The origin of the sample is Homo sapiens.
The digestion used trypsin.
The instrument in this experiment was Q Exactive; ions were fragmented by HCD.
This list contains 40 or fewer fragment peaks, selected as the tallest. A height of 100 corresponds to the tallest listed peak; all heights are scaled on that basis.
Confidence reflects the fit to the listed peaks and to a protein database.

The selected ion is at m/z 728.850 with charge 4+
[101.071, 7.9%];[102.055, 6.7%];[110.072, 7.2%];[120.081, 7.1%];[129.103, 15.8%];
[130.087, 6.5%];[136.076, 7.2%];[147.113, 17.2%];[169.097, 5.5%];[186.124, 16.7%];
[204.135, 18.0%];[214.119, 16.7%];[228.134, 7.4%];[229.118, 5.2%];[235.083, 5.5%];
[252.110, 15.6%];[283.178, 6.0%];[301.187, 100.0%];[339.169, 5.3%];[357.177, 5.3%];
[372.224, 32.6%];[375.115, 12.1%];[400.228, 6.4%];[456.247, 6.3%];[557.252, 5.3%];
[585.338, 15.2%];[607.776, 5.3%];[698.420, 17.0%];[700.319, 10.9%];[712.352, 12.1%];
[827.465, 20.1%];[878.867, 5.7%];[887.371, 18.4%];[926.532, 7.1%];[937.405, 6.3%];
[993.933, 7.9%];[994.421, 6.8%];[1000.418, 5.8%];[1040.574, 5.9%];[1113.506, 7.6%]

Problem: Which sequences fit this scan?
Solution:
* NHKEEM[Oxidation]SQLTGQN[Deamidated]SGDVNVEINVAPGK: 0.90

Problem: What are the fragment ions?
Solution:
147.113,y1
204.135,y2
301.187,y3
372.224,y4
585.338,y6
698.420,y7
827.465,y8
926.532,y9
1040.574,y10
252.110,b2
1000.418,b8
1113.506,b9
557.252,b9^2
607.776,b10^2
700.319,b12^2
887.371,b16^2
993.933,b18^2
129.103,y1-H2O
130.087,y1-NH3
186.124,y2-H2O
283.178,y3-H2O
235.083,b2-NH3
878.867,b16-NH3^2
169.097,int AP
214.119,int VN
228.134,int IN
229.118,int VE
339.169,int EIN-H2O
357.177,int EIN
375.115,int N[Deamidated]SGD
456.247,int NVEI
101.071,imm(Q)
102.055,imm(E)
110.072,imm(H)

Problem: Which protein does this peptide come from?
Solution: Keratin, type I cytoskeletal 9 (KRT9, P35527), residues 291 to 317.

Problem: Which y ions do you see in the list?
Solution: y1, y2, y3, y4, y6, y7, y8, y9 and y10.

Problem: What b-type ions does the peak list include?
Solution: b2, b8, b9, b10, b12, b16 and b18.

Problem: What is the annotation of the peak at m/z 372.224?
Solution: At m/z 372.224: y4, corresponding to the last 4 residues (APGK), charge 1+.